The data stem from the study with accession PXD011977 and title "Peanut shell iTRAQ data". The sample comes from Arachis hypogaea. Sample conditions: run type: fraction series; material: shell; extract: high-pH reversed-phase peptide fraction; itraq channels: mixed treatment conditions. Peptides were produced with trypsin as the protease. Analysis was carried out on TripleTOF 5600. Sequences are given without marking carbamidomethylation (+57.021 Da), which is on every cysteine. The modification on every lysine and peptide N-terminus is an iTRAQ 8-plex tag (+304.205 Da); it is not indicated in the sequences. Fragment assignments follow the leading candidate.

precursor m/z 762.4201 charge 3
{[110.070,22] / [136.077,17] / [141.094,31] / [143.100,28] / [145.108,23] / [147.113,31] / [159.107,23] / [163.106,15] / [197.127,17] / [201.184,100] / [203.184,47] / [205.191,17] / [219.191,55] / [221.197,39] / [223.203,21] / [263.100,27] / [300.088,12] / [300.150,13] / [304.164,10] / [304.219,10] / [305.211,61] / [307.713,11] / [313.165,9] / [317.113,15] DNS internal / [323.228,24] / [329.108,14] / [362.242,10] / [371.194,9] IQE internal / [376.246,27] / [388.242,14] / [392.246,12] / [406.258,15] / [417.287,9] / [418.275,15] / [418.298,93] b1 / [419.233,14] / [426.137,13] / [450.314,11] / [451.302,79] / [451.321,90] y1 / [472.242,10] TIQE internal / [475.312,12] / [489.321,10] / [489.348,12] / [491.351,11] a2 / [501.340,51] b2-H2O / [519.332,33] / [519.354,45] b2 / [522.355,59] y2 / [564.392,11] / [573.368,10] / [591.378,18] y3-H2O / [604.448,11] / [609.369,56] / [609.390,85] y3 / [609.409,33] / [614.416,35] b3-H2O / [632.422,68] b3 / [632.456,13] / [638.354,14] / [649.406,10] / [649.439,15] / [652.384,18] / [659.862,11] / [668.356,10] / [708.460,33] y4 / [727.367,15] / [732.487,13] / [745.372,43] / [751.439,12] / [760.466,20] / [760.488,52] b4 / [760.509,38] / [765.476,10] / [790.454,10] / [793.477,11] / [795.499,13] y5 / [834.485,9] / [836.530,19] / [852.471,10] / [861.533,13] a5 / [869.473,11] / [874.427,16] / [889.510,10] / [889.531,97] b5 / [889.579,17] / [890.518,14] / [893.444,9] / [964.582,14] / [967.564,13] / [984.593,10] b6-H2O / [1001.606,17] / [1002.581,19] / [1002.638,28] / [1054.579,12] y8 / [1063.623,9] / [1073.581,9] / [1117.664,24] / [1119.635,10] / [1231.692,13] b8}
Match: LTIQEIDNSN[Deamidated]GSVSAK - probable, 95%
Molecular formula: C83[13C]14H165N25[15N]2O35
Calculated monoisotopic mass: 2284.2372 Da
Share of listed intensity explained: 34%
Bond coverage: 11 of 15
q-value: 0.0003
Order not shown by the fragments: I6-N8, S9-G11